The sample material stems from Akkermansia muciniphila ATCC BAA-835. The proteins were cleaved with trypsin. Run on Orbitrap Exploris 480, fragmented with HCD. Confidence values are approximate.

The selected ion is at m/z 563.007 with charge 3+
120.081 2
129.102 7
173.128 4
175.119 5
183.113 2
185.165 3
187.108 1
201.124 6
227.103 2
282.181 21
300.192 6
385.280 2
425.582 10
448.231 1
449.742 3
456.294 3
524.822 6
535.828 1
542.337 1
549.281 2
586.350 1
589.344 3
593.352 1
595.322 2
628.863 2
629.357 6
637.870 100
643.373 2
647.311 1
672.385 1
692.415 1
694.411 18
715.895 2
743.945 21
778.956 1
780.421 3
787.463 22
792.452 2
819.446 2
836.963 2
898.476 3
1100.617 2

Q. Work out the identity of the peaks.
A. a2 (173.13); y1 (175.12); b2-H2O (183.11); internal SV (187.11); b2 (201.12); internal PE (227.10); b3-H2O (282.18); b3 (300.19); y4 (456.29); y9++ (524.82); y10++ (589.34); y5 (593.35); y11-H2O++ (628.86); y11-NH3++ (629.36); y11++ (637.87); y6 (692.42); y12++ (694.41); y13++ (743.95); y14-NH3++ (778.96); y14++ (787.46)

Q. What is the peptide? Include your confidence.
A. LSVIPEISRVHPALR
Probability correct: 99%
Next best: -

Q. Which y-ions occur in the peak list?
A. y1, y4, y5, y6, y9, y10, y11, y12, y13 and y14.

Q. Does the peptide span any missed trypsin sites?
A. The peptide has 1, after R9.